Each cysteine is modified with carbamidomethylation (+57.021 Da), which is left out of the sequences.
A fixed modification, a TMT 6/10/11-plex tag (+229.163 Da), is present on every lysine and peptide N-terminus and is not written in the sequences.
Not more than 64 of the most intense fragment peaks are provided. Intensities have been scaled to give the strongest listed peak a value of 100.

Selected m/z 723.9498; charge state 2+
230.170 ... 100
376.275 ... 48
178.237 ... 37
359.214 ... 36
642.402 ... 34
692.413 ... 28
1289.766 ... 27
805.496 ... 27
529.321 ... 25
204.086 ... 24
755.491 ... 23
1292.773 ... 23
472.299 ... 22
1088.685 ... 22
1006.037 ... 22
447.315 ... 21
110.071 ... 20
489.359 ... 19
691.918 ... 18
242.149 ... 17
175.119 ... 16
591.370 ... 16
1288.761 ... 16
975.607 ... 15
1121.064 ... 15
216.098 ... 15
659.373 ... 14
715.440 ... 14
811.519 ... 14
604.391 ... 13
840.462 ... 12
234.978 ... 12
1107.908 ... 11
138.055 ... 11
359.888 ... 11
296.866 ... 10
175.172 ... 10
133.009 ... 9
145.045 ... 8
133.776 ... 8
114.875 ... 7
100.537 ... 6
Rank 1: EIGILTTNK [very high]
PTMs: only the fixed ones
Molecular formula: C59[13C]8H117N13[15N]2O19
Calculated monoisotopic mass: 1445.8859 Da
Precursor error: -0.6 ppm
Matched intensity: 48%
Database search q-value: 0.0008
Order not fixed by the main ion series: T7-N8
Interpreted peaks: [(376.275, "y1"), (591.370, "y3"), (692.413, "y4"), (805.496, "y5"), (975.607, "y7"), (1088.685, "y8"), (359.214, "b1"), (472.299, "b2"), (529.321, "b3"), (642.402, "b4"), (755.491, "b5"), (715.440, "precursor-17(2+)"), (230.170, "tag ion")]

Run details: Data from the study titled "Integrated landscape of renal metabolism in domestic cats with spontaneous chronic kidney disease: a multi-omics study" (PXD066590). In terms of species, the sample is from Felis catus. The sample: material: kidney medulla. The proteins underwent trypsin digestion. The measurements were made on Orbitrap Fusion Lumos.